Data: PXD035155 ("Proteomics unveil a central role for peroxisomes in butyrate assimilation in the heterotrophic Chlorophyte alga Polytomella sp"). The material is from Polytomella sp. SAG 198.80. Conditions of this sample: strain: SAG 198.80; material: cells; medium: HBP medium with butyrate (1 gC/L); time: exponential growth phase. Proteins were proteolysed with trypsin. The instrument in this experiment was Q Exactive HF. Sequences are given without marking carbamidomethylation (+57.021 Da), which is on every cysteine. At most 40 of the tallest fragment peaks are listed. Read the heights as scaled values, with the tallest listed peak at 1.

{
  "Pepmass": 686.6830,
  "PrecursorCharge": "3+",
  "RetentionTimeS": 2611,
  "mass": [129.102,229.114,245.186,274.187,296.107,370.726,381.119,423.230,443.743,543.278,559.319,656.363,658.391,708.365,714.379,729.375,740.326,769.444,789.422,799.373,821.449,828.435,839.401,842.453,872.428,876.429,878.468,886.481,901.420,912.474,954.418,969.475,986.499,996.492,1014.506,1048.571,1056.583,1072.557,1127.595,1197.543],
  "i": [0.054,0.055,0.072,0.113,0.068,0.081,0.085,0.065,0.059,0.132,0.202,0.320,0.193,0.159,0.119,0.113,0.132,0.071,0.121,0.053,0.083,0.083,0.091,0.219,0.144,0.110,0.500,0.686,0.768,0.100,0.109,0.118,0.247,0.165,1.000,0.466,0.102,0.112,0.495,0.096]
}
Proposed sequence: ILADVSCNLGEPMVGIDVR
Match confidence: 0.90
Modified residues: only the fixed ones
Theoretical neutral mass: 2057.0285 Da
Explained intensity: 23%
Bonds covered: 6 of 18
Order not fixed by the main ion series: I1-L9, G10-E11, G15-D17, V18-R19
Fragment assignments:
y2 274.187
y5 559.319
y6 658.391
y7 789.422
y8 886.481
y8++ 443.743
y10 1072.557
b9 986.499
b9-NH3 969.475